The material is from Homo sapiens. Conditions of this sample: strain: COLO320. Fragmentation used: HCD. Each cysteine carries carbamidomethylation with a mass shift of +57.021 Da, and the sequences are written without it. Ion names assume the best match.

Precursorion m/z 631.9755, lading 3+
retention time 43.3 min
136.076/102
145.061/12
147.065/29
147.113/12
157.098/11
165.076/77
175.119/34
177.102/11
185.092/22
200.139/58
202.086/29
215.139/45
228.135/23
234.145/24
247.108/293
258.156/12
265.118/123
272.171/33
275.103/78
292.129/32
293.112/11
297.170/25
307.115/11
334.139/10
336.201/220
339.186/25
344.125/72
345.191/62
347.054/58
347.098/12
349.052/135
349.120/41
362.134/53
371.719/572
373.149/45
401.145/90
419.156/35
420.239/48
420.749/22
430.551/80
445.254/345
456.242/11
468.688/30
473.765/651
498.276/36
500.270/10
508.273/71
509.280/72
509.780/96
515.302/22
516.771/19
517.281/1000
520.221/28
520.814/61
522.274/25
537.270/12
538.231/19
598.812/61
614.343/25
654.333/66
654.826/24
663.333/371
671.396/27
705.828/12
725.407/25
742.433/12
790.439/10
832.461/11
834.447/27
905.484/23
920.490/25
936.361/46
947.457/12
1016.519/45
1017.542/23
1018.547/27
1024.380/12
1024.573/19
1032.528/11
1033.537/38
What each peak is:
175.12 → y1 +R
272.17 → y2 +P
515.30 → y4 +SR
258.16 → y4++
671.40 → y6 +GV
336.20 → y6++
742.43 → y7 +A
371.72 → y7++
445.25 → y8++ +F
473.77 → y9++ +G
517.28 → y10++ +S
598.81 → y11++ +Y
663.33 → y12++ +E
498.28 → y4-NH3
725.41 → y7-NH3
1016.52 → y10-NH3
508.27 → y10-H2O++
654.33 → y12-H2O++
654.83 → y12-NH3++
947.46 → precursor++
145.06 → internal-SG
157.10 → internal-GV
228.14 → internal-AGV
265.12 → internal-EY-CO
275.10 → internal-EY-H2O
292.13 → internal-SGF
293.11 → internal-EY
136.08 → immonium Y
Plausible peptides:
* [Carbamyl]-HEMKEYSGFAGVSRPR, probability 99%
PTMs: carbamylation on the N-terminus | Molecular formula: C81H124N26O25S | Monoisotopic mass: 1892.8952 Da | Precursor error: +5.0 ppm | Matched intensity: 66% | Neutral mass: 1892.905 Da